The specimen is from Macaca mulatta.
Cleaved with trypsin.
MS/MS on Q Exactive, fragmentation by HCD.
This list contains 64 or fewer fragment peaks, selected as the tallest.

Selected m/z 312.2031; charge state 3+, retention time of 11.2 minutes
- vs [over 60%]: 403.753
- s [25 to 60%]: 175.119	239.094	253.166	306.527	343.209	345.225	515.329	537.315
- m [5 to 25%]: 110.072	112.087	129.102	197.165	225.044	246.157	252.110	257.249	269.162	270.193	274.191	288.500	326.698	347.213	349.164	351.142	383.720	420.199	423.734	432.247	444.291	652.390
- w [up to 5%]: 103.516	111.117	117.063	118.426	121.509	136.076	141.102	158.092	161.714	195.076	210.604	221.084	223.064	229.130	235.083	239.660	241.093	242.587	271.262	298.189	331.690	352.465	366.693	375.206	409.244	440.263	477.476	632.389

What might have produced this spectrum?
1) KLRPPPAR	99%

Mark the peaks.
403.753: y7++; 306.527: prec-NH3+++; 175.119: y1; 345.225: b6++; 343.209: y3; 537.315: y5; 246.157: y2; 347.213: y6++; 269.162: y5++; 270.193: internal LR; 112.087: immonium R-NH3; 158.092: y1-NH3; 239.660: b4-NH3++; 440.263: y4; 229.130: y2-NH3
Probably mixed in: APNHAVVAR (3+, m/z 312.18): 420.199: b4; 444.291: y4; 515.329: y5; 652.390: y6